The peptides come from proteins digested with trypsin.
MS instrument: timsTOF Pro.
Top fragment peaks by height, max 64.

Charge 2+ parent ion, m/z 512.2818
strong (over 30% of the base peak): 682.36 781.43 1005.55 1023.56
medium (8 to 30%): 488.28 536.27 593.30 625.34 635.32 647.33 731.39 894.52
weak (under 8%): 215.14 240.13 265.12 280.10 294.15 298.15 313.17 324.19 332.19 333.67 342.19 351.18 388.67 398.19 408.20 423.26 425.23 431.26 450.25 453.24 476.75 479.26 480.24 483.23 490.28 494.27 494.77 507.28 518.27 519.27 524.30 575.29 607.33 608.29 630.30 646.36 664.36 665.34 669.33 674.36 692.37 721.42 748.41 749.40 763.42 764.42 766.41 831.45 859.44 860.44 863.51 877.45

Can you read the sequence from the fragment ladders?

The precursor m/z of 512.2818 at charge 2+ translates to a neutral mass of 1022.549 Da.

The y ladder begins at 19.018 (water plus a proton) and is read from the C-terminus:
y ion 332.19: +313.17 = an unread stretch
y ion 431.26: +99.07 = V
y ion 488.28: +57.02 = G
y ion 625.34: +137.06 = H
y ion 682.36: +57.02 = G
y ion 781.43: +99.07 = V
y ion 894.52: +113.09 = L/I
Subtract the last y ion from the whole peptide (MH+): 129.04 = E

b ions, from the N-terminus, starting at a proton (1.007):
b ion 593.30: +592.29 = an unread stretch
b ion 692.37: +99.07 = V
b ion 749.40: +57.03 = G
b ion 877.45: +128.05 = Q
From the final b ion to the full peptide (MH+, water subtracted): 128.10 = K

Answer: the peptide is ELVGHGVGQK, with calculated mass 1022.551 Da. These steps cannot tell L from I.

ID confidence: 0.99
Interpreted peaks:
a2 215.14
y6^2+ 313.17
b3-H2O 324.19
y3 332.19
internal-VGHG 351.18
y4 431.26
y5 488.28
b5-H2O 518.27
b6-H2O 575.29
b6 593.30
y6 625.34
y7-NH3 665.34
b7-H2O 674.36
y7 682.36
b7 692.37
b8-H2O 731.39
b8 749.40
y8-NH3 764.42
y8 781.43
b9-H2O 859.44
b9-NH3 860.44
b9 877.45
y9 894.52
parent 1023.56